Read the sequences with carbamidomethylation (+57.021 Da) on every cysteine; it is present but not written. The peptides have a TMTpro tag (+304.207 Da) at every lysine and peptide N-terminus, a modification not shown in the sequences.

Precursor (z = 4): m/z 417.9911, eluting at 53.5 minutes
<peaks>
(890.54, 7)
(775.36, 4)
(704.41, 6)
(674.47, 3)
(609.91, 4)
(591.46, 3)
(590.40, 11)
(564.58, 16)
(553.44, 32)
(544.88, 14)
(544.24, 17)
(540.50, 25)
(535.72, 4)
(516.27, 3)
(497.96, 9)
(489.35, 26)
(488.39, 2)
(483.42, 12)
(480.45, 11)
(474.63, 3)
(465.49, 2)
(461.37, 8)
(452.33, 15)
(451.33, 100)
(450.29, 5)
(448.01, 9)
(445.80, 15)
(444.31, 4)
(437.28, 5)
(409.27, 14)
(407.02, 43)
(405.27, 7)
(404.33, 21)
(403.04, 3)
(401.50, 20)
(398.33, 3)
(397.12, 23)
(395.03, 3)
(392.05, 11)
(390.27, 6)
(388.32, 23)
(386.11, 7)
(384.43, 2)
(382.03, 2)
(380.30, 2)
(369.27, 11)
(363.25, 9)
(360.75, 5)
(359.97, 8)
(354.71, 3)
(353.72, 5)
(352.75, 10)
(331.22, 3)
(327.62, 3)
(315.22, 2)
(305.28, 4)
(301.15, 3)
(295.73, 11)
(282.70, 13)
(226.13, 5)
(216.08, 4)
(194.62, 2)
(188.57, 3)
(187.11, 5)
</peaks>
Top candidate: VGENADSQIK
How sure: confident, 99%
Monoisotopic mass: 1667.9339 Da | Matched intensity: 55% | Cleavages seen: 9 of 9 | Residues whose order the peaks leave open: none
Matched peaks:
- 282.70: y2 2+
- 388.32: b5 2+
- 404.33: b1
- 405.27: b1 M+1
- 445.80: b6 2+
- 448.01: y5 2+
- 451.33: y1
- 452.33: y1 M+1
- 461.37: b2
- 480.45: b7-H2O 2+
- 483.42: y6 2+
- 489.35: b7 2+
- 540.50: y7 2+
- 553.44: b8 2+
- 564.58: y2
- 590.40: b3
- 591.46: b3 M+1
- 609.91: b9 2+
- 674.47: y3-H2O
- 704.41: b4
- 775.36: b5
- 890.54: b6

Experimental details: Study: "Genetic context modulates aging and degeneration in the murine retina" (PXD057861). Species of origin: Mus musculus. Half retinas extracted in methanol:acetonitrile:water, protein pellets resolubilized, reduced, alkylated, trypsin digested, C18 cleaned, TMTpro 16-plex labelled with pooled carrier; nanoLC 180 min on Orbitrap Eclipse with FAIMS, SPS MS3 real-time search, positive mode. Sample details: material: retina; mixed conditions: nine mouse strains at 4, 12 and 18 months, both sexes, plus pooled carrier channel. Cleaved with trypsin. MS2 spectra: CID, acquired on Orbitrap Eclipse. Fragment tolerance: 0.5 m/z.